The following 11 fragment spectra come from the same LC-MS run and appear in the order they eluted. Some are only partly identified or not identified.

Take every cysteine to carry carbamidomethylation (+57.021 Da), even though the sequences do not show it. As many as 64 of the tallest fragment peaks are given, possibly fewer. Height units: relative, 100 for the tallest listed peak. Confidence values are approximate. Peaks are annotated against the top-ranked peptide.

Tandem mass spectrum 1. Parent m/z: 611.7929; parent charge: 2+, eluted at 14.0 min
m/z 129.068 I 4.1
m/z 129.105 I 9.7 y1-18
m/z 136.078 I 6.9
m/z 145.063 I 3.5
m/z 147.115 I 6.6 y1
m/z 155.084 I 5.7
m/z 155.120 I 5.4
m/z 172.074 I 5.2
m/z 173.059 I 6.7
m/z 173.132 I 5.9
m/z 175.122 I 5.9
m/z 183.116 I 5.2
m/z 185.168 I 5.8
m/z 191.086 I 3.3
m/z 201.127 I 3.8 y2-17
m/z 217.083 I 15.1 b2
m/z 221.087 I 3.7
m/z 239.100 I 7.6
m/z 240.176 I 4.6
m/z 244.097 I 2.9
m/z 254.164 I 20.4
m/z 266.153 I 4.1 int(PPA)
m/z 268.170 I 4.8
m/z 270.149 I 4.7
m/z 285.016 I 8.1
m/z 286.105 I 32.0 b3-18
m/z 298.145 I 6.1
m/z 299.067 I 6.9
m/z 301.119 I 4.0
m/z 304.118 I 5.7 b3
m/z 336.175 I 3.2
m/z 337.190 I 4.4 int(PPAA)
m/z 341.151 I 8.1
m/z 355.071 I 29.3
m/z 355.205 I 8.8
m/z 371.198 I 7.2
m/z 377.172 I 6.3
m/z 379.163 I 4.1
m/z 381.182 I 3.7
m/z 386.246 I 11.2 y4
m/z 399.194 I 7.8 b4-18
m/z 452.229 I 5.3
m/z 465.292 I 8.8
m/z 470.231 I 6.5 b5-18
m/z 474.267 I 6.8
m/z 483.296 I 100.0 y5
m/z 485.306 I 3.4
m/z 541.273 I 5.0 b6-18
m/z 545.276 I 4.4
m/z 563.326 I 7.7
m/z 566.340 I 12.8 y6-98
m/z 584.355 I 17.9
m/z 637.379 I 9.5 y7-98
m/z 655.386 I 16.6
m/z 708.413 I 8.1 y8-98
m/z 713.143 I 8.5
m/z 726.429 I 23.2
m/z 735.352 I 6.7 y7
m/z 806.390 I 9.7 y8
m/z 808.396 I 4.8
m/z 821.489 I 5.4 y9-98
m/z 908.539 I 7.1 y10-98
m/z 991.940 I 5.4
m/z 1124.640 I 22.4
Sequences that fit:
1) TDSLAAT(+79.97)PPAAK (confidence 80%)
2) TDS(+79.97)LAATPPAAK (confidence 20%)
Same sequence; the site is what is uncertain.
Protein's organism: Mus musculus

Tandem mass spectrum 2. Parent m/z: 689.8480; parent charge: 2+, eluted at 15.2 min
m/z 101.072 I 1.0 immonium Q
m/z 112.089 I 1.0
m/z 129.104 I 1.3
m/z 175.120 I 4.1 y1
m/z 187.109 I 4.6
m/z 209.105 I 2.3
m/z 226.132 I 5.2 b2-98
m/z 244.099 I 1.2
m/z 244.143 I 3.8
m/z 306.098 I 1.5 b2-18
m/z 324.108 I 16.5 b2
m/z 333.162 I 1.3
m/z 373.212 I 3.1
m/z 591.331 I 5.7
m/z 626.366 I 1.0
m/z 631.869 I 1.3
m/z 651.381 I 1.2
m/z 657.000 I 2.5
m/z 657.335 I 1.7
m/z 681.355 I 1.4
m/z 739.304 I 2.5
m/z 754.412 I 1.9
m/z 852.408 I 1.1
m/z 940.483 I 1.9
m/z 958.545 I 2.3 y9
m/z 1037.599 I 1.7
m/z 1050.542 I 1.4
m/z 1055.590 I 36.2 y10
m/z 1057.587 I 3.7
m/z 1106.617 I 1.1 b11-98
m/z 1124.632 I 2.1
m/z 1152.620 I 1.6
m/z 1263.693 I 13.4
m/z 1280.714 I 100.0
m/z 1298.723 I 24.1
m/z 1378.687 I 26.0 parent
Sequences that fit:
1) RS(+79.97)PPTSGLQSLR (confidence 90%)
Chemical formula: C54H96N19O21P
Share of listed intensity explained: 33%
Bond coverage: 3 of 11
Protein's organism: Mus musculus

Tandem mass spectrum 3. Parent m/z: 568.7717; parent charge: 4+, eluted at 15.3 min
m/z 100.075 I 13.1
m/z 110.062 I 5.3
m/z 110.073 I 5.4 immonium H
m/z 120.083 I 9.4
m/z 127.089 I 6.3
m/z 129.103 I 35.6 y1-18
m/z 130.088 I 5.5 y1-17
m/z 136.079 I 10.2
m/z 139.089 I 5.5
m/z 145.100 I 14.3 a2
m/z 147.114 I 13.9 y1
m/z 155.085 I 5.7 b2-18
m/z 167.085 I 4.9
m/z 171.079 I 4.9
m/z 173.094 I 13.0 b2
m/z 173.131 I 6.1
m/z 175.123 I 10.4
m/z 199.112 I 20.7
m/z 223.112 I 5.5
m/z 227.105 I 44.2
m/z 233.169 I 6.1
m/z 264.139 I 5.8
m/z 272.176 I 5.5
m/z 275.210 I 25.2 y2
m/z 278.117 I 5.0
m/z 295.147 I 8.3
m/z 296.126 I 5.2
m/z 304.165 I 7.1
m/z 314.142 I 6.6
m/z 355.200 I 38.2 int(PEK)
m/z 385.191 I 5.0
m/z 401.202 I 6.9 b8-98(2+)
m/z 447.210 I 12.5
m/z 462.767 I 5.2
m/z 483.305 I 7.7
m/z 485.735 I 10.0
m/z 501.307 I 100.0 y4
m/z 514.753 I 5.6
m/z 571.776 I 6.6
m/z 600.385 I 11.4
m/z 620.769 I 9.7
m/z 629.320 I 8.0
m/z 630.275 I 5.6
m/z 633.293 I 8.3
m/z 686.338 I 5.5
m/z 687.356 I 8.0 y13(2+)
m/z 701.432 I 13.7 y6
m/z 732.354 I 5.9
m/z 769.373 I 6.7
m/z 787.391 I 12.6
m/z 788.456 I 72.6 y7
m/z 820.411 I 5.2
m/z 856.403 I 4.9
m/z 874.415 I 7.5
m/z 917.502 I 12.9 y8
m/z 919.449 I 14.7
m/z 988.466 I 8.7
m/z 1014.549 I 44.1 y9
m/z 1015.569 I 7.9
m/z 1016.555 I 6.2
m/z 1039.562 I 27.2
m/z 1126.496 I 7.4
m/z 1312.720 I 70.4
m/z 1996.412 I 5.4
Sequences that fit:
1) ATS(+79.97)PPHLDGTSNPESTVPEKK (confidence 90%)
Chemical formula: C93H151N26O38P
Share of listed intensity explained: 46%
Bond coverage: 9 of 20
Protein's organism: Mus musculus

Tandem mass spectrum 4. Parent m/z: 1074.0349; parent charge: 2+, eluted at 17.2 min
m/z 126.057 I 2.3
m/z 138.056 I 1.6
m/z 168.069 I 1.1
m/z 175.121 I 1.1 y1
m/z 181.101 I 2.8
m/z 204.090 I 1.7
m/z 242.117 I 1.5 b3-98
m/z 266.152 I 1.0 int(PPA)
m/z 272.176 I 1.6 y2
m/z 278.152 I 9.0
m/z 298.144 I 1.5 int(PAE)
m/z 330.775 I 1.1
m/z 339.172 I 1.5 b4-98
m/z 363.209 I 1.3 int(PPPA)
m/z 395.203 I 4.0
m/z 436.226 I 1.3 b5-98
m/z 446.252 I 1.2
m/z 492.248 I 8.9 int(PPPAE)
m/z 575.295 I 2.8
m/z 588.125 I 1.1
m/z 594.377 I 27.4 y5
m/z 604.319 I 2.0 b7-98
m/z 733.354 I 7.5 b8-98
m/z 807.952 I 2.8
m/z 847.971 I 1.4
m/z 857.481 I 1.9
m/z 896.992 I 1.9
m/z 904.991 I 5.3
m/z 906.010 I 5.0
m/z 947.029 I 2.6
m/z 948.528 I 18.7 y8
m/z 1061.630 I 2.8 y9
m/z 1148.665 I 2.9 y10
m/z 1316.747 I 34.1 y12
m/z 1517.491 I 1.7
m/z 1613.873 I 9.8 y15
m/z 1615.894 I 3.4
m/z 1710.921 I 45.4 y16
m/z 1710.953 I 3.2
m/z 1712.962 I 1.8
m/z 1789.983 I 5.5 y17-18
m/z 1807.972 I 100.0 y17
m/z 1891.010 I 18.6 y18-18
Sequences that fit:
1) S(+79.97)ATPPPAEPASLPQEPPKPR (confidence 85%)
2) SAT(+79.97)PPPAEPASLPQEPPKPR (confidence 15%)
Same sequence; the site is what is uncertain.
Chemical formula: C92H148N25O32P
Share of listed intensity explained: 83%
Bond coverage: 10 of 19
Protein's organism: Mus musculus

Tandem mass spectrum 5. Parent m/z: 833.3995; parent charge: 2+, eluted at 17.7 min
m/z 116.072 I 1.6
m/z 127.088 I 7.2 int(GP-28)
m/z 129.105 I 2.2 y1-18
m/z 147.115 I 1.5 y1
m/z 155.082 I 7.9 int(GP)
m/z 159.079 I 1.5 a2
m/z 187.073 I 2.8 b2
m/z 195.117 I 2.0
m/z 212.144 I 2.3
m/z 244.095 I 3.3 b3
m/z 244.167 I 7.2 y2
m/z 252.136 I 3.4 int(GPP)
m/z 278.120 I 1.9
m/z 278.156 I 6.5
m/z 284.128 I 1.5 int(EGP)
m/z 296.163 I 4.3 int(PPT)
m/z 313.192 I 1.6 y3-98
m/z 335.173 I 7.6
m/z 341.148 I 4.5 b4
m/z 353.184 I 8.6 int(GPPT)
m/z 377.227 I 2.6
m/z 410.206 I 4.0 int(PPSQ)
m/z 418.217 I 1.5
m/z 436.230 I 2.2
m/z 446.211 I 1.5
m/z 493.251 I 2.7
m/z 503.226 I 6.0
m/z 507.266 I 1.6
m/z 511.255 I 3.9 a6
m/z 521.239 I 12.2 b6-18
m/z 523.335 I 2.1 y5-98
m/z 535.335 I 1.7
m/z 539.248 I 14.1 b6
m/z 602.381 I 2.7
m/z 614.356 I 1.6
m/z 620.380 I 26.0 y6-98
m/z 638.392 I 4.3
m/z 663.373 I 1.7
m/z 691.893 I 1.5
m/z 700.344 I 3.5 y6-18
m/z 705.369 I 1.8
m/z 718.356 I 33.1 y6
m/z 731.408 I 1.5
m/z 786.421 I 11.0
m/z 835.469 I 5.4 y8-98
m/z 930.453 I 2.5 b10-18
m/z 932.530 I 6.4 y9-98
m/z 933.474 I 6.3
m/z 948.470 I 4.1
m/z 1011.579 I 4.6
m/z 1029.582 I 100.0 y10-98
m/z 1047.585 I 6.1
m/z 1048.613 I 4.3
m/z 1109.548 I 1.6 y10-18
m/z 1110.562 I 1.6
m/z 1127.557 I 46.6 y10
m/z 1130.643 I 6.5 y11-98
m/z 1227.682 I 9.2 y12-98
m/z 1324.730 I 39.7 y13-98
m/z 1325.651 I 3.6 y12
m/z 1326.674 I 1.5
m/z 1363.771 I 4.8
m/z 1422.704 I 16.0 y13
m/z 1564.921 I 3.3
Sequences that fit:
1) GEGPPTPPSQPPLS(+79.97)PK (confidence 99%)
Chemical formula: C71H113N18O26P
Share of listed intensity explained: 79%
Bond coverage: 7 of 15
Protein's organism: Mus musculus

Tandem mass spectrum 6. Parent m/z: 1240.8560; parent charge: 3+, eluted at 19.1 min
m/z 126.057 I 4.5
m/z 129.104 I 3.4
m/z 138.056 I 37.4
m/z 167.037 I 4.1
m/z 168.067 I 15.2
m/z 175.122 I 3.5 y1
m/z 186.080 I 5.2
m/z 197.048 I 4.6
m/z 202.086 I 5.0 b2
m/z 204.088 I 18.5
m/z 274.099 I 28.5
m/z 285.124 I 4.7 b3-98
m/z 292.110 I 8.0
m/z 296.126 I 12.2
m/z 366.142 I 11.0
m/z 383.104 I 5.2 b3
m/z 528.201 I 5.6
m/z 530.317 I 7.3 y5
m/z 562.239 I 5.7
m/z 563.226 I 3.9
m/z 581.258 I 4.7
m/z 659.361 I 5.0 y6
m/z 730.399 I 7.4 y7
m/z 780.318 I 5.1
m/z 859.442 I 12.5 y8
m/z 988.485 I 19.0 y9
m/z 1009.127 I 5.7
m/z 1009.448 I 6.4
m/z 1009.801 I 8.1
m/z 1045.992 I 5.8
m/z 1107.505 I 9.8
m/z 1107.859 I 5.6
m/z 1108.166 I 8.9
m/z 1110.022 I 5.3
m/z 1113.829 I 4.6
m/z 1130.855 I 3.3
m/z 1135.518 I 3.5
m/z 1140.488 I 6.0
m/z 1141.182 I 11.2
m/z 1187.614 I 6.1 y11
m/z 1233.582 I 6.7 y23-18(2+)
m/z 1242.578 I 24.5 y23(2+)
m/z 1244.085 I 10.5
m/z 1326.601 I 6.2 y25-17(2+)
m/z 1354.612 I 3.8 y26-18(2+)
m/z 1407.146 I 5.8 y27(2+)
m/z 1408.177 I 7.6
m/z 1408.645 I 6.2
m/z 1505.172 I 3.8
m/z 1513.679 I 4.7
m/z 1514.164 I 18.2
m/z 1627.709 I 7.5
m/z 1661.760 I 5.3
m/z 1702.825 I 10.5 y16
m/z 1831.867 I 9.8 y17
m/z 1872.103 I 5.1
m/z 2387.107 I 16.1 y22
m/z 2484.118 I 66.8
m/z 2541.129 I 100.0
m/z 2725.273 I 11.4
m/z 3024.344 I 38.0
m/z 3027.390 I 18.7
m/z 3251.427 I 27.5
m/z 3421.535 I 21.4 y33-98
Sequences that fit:
1) NST(+79.97)PSEPDSGQGPPAEEEEGEEEAAKEEAEAQGVR (confidence 80%)
2) NSTPS(+79.97)EPDSGQGPPAEEEEGEEEAAKEEAEAQGVR (confidence 5%)
Same sequence; the site is what is uncertain.
Protein's organism: Mus musculus

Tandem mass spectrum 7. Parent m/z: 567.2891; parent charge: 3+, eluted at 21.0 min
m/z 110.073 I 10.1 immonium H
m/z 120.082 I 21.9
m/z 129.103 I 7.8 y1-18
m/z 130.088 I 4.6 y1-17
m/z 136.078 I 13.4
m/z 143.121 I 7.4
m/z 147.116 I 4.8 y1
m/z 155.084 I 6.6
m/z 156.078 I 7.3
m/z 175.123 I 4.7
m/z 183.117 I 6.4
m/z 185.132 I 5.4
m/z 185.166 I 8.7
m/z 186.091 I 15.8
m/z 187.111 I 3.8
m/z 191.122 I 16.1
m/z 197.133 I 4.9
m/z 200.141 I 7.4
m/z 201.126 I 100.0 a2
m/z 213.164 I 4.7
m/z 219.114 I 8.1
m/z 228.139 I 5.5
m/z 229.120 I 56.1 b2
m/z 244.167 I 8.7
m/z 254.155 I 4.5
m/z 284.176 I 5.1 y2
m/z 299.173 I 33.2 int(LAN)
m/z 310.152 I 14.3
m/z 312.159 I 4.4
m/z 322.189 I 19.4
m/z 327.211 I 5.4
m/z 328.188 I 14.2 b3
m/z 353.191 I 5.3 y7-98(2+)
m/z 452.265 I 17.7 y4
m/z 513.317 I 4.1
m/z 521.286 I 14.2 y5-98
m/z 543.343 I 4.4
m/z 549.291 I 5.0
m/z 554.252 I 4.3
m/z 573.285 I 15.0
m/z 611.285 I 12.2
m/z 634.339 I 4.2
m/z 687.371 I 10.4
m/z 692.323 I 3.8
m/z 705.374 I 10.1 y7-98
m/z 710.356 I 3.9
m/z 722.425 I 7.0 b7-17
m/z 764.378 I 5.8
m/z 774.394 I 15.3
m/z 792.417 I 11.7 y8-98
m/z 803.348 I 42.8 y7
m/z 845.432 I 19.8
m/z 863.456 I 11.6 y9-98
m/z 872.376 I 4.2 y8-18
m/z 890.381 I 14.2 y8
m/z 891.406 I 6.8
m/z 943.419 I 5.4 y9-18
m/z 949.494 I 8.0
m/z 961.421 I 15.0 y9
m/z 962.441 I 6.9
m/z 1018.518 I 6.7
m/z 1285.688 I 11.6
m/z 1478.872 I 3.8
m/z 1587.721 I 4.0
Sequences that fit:
1) DLVLANLASPSS(+79.97)PAHK (confidence 95%)
Chemical formula: C71H119N20O26P
Share of listed intensity explained: 52%
Bond coverage: 8 of 15
Protein's organism: Mus musculus

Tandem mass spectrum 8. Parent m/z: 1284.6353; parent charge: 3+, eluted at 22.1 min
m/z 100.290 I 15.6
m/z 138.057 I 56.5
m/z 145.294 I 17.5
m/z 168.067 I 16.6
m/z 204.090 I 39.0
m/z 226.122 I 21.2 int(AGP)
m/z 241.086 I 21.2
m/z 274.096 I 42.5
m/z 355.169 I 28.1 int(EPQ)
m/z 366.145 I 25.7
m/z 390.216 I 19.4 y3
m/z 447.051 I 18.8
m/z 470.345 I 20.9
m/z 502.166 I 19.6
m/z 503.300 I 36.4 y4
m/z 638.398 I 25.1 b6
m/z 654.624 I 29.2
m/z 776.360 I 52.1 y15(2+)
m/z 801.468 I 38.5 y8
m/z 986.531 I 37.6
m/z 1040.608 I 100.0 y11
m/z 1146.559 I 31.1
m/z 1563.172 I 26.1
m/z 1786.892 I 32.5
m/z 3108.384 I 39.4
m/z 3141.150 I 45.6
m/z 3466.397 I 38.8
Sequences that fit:
1) ALEKPVLAEPQEPAASVDTAGPEPSCS(+79.97)PAAGAAVLSQR (confidence 55%)
2) ALEKPVLAEPQEPAASVDTAGPEPS(+79.97)CSPAAGAAVLSQR (confidence 5%)
Same sequence; the site is what is uncertain.

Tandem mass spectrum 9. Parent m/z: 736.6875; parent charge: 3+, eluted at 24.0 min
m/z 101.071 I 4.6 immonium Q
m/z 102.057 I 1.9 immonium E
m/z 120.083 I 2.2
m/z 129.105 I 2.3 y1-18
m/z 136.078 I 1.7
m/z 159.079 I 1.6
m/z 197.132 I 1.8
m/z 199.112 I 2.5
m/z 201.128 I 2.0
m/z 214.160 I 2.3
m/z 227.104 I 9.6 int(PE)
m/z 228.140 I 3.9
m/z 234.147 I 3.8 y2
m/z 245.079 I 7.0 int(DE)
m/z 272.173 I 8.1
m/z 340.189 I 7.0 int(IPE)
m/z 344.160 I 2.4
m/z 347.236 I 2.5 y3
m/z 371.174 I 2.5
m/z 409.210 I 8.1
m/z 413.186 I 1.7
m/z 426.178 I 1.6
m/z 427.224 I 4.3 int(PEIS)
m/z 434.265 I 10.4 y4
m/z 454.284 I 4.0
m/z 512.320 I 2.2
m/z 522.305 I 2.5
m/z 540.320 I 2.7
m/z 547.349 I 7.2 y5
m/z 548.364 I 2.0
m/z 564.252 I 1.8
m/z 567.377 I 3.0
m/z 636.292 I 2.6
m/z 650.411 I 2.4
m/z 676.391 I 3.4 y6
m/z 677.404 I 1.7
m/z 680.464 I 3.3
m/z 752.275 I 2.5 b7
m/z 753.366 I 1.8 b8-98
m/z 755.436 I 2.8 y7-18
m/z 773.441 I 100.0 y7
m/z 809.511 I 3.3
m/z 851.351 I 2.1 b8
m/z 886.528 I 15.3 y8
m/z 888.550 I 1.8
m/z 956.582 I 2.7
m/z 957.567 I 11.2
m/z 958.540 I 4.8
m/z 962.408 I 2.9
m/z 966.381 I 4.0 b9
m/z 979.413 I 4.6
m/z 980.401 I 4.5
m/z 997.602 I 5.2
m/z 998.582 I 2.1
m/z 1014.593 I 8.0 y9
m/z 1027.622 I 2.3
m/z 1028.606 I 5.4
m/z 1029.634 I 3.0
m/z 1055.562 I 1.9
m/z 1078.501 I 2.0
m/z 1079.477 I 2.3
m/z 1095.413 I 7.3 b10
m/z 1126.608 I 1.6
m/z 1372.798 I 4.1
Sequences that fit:
1) ATS(+79.97)PSNNVDEVQIPEISLSK (confidence 65%)
2) ATSPS(+79.97)NNVDEVQIPEISLSK (confidence 25%)
3) AT(+79.97)SPSNNVDEVQIPEISLSK (confidence 10%)
Same sequence; the site is what is uncertain.
Protein's organism: Mus musculus

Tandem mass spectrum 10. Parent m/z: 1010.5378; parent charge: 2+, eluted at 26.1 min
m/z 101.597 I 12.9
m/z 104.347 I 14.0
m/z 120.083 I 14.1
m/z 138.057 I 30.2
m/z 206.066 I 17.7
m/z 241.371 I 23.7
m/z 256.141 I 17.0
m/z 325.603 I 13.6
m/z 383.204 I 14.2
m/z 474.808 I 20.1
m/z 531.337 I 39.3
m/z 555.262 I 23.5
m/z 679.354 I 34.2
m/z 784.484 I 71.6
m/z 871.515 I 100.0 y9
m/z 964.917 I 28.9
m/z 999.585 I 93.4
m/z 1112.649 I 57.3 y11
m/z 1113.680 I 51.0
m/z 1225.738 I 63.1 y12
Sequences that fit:
1) ELTGS(+79.97)NLLLQSPGVLTAAR (confidence 40%)
2) ELT(+79.97)GSNLLLQSPGVLTAAR (confidence 20%)
Same sequence; the site is what is uncertain.

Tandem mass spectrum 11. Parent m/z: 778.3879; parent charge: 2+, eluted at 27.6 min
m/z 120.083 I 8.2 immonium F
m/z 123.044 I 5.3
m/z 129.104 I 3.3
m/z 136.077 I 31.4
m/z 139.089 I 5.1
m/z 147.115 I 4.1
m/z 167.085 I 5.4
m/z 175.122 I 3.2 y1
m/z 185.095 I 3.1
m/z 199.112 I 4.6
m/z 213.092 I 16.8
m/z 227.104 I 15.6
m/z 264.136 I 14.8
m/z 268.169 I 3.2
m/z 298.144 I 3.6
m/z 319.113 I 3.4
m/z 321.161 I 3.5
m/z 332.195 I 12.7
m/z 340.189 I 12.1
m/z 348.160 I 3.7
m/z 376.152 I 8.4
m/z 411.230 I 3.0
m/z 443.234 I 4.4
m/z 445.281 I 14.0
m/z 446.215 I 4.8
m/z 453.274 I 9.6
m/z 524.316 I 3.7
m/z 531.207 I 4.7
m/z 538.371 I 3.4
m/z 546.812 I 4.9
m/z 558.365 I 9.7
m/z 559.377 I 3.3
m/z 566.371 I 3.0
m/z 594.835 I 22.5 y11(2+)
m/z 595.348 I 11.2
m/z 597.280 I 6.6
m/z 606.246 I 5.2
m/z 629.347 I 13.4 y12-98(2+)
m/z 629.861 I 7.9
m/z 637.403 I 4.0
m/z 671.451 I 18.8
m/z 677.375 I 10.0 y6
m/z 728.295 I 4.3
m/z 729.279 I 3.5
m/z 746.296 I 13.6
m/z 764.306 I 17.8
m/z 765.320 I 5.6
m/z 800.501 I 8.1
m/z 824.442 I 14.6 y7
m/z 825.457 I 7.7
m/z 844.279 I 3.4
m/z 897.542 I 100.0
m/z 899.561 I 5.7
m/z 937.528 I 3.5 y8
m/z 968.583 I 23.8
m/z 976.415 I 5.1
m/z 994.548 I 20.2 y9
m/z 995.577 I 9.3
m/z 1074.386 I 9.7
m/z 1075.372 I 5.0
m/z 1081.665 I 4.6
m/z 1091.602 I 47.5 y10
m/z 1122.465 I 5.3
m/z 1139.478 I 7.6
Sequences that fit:
1) LSS(+79.97)PPGLFGAFNIR (confidence 90%)
2) LS(+79.97)SPPGLFGAFNIR (confidence 5%)
Same sequence; the site is what is uncertain.
Chemical formula: C69H107N18O21P
Share of listed intensity explained: 22%
Bond coverage: 7 of 13
Protein's organism: Mus musculus

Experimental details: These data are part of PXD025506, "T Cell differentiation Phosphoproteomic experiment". Sample: Mus musculus. Conditions of this sample: strain: D10.G4.1 T cell line; material: CD4+ T cells; time: 10 min; medium: RPMI 1640 with 10% fetal bovine serum and IL-2; extract: Fe-NTA phosphopeptide enrichment of tryptic digest. enzyme=trypsin. Analysis was carried out on Q Exactive HF.